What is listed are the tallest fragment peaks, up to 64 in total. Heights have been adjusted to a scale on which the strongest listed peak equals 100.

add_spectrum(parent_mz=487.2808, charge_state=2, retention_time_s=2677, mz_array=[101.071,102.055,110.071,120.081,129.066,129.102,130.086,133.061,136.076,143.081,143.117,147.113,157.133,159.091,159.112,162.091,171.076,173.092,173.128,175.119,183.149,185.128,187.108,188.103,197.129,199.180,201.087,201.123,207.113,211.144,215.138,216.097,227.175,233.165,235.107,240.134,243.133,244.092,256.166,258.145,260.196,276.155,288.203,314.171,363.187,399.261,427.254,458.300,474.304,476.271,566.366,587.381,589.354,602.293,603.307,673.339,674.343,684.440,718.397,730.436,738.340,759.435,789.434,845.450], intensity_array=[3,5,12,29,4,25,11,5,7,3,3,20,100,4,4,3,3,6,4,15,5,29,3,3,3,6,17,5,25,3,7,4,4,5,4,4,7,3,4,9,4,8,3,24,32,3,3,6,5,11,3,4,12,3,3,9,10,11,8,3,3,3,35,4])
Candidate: AIAELISEK
Confidence: almost certain
Mods: none
Monoisotopic mass: 972.5492 Da
Backbone bonds with an ion: 7 of 8
Precursor neutral mass: 972.547 Da
Peaks accounted for: 102.06: E immonium; 129.10: y1-H2O; 130.09: y1-NH3; 147.11: y1; 157.13: a2; 173.09: int. AE-CO; 173.13: int. IS-CO; 185.13: b2; 199.18: int. LI-CO; 201.09: int. AE; 201.12: int. IS; 215.14: int. EL-CO; 227.18: int. LI; 243.13: int. EL; 256.17: b3; 258.15: y2-H2O; 276.16: y2; 314.17: int. IAE; 363.19: y3; 427.25: int. IAEL; 476.27: y4; 589.35: y5; 718.40: y6; 789.43: y7

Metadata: The biological material was derived from Drosophila melanogaster. The proteins were cleaved with trypsin. For these measurements the instrument was Q Exactive and fragmentation was done by HCD.